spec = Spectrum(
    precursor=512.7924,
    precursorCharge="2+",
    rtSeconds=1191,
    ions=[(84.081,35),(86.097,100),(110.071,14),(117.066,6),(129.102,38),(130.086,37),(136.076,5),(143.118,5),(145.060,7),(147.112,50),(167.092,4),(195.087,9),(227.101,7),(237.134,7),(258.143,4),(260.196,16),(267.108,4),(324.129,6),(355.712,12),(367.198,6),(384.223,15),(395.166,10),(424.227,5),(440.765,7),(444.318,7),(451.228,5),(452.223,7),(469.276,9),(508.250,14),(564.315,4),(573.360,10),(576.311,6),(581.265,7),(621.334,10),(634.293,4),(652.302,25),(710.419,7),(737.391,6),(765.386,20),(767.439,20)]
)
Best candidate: SGLGHEALLK
Conf.: confident, 99%
Modified residues: none
Precursor mass error: -1.0 ppm
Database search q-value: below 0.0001
Measured neutral mass: 1023.570 Da
Order not shown by the fragments: none
Assignments: 147.112 y1; 260.196 y2; 444.318 y4; 573.360 y5; 710.419 y6; 355.712 y6++; 767.439 y7; 384.223 y7++; 440.765 y8++; 469.276 y9++; 145.060 b2; 258.143 b3; 452.223 b5; 581.265 b6; 652.302 b7; 765.386 b8; 129.102 y1-H2O; 130.086 y1-NH3; 634.293 b7-H2O; 117.066 a2; 424.227 a5; 737.391 a8; 167.092 int(GH-CO); 195.087 int(GH); 267.108 int(HE); 324.129 int(GHE); 395.166 int(GHEA); 451.228 int(HEAL); 84.081 imm. K-NH3; 86.097 imm. L/I; 110.071 imm. H

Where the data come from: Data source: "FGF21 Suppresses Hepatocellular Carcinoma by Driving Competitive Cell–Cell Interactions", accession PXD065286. Origin (species): Canis lupus familiaris. Sample details: strain: MDCK; material: cells; genotype: FLAG-tagged ASK1 stable expression with tetracycline-inducible Scrib shRNA; extract: biotin switch, anti-FLAG immunoprecipitation of ASK1, trypsin digest. Protease used: trypsin. MS/MS acquired on Q Exactive.